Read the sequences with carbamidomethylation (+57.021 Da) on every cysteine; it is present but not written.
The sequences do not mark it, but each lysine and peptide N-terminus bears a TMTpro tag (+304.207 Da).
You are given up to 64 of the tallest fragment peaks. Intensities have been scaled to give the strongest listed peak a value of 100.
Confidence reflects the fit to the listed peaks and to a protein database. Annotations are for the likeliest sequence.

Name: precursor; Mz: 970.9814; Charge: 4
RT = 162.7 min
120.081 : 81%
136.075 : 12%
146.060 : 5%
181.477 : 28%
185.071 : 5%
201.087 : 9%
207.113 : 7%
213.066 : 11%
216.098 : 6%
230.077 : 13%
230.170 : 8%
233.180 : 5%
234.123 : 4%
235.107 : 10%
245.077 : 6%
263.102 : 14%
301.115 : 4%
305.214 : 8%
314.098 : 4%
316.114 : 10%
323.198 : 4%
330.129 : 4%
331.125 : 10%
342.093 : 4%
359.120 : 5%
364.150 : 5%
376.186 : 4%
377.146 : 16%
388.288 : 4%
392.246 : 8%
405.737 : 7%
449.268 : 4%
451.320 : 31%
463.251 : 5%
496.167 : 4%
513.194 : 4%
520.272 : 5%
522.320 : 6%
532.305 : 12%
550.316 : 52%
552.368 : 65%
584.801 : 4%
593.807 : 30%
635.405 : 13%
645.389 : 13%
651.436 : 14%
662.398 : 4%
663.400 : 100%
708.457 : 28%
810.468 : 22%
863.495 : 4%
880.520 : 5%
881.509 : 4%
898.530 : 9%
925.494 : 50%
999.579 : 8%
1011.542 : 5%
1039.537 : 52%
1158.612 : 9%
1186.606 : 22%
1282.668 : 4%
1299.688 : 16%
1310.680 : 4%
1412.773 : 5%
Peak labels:
m/z 451.320: y1
m/z 552.368: y2
m/z 651.436: y3
m/z 708.457: y4
m/z 898.530: y5
m/z 999.579: y6
m/z 392.246: b1
m/z 449.268: b2
m/z 550.316: b3
m/z 663.400: b4
m/z 810.468: b5
m/z 925.494: b6
m/z 1039.537: b7
m/z 1186.606: b8
m/z 1299.688: b9
m/z 1412.773: b10
m/z 880.520: y5-H2O
m/z 881.509: y5-NH3
m/z 532.305: b3-H2O
m/z 645.389: b4-H2O
m/z 1282.668: b9-NH3
m/z 522.320: a3
m/z 635.405: a4
m/z 1011.542: a7
m/z 1158.612: a8
m/z 201.087: int(EA)
m/z 207.113: int(AY-CO)
m/z 216.098: int(TN)
m/z 230.077: int(DN)
m/z 235.107: int(AY)
m/z 245.077: int(DE)
m/z 263.102: int(FD)
m/z 301.115: int(GNE)
m/z 316.114: int(DEA)
m/z 330.129: int(AEE)
m/z 331.125: int(TND)
m/z 359.120: int(NDE)
m/z 364.150: int(EAY)
m/z 376.186: int(IFD)
m/z 377.146: int(FDN)
m/z 120.081: imm F
m/z 136.075: imm Y
m/z 305.214: intact tag
Suggested sequence: SGTIFDNFLITNDEAYAEEFGNETW[+3.9949]GVTK
How sure: highly likely, 90%
Could also be: none
Formula: C162[13C]14H260N36[15N]4O58
Precursor mass error: -0.3 ppm
Intensity explained: 84%
Cleavages seen: 16 of 28
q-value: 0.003
Measured neutral mass: 3879.896 Da
Stretches of unproven order: T11-E23

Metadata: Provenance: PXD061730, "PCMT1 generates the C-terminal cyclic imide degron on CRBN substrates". Species listed for the study: Homo sapiens and Mus musculus. The study tests whether the enzyme PCMT1 forms the C-terminal cyclic imide degron recognised by cereblon (CRBN), and how PCMT1 and CRBN regulate substrates such as GLUL and PPA1. The deposited runs are high-pH fractions of one TMT-multiplexed proteome of hippocampus from wild-type and Crbn knockout mice, with 4 mice per genotype. Digest: trypsin. Recorded with HCD fragmentation (instrument: Orbitrap Eclipse).